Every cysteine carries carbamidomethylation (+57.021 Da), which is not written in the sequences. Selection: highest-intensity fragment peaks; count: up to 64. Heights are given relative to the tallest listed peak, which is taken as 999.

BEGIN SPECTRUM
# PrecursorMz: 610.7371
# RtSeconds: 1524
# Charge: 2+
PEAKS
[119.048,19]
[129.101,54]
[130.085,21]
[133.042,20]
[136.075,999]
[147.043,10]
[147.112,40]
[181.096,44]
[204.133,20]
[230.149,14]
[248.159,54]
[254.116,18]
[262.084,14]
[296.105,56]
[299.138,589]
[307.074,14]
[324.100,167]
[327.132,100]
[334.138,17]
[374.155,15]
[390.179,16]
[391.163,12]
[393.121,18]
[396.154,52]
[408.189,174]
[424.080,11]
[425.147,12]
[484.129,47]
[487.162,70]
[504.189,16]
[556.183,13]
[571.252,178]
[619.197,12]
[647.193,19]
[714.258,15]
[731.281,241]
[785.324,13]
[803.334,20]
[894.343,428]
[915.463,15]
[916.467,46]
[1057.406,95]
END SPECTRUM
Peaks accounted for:
  147.112 y_1
  248.159 y_2
  408.189 y_3
  571.252 y_4
  731.281 y_5
  894.343 y_6
  1057.406 y_7
  327.132 b_2
  129.101 y_1-H2O
  130.085 y_1-NH3
  230.149 y_2-H2O
  390.179 y_3-H2O
  391.163 y_3-NH3
  714.258 y_5-NH3
  299.138 a_2
  262.084 internal-CT
  296.105 internal-YC-CO
  324.100 internal-YC
  425.147 internal-YCT
  484.129 internal-CYC
  487.162 internal-YYC
  647.193 internal-YCYC
  133.042 C(cam) immonium
  136.075 Y immonium
Likeliest peptide: YYYCYCTK
Confidence in the match: very high
Molecular formula: C56H73N11O16S2; Theoretical neutral mass: 1219.4678 Da; Error: -6.7 ppm; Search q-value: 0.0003; Species: Flavobacterium johnsoniae

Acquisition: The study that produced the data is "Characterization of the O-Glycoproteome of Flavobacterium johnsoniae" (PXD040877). The sample originates from Flavobacterium johnsoniae UW101. Sample conditions: strain: UW101; material: soluble fraction; extract: SDS-PAGE gel bands, trypsin digest. The protease used was trypsin. Analysis was carried out on Orbitrap Fusion Lumos.